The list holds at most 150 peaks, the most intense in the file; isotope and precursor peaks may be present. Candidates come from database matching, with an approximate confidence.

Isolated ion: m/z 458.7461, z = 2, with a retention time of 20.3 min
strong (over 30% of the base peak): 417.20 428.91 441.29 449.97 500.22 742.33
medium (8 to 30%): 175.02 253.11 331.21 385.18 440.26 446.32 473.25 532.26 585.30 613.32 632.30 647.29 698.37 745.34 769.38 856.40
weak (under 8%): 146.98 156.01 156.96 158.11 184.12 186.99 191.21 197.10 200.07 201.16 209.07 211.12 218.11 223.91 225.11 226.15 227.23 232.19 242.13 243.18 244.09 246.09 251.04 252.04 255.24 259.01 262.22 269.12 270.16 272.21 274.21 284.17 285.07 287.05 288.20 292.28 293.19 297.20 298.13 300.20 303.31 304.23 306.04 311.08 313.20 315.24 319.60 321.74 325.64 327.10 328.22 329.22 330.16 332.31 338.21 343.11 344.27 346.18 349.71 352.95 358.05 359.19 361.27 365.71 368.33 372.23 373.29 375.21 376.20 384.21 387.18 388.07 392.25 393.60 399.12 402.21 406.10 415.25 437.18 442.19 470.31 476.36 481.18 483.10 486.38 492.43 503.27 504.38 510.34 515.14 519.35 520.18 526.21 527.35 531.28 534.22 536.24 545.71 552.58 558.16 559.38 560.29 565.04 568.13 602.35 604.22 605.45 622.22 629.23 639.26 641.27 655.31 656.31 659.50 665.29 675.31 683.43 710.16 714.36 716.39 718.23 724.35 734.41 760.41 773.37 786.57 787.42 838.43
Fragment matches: no ion series assigned
First choice: no peptide assigned

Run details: The protein sample was treated with trypsin for digestion. MS2 resolution: low (0.5 m/z tolerance).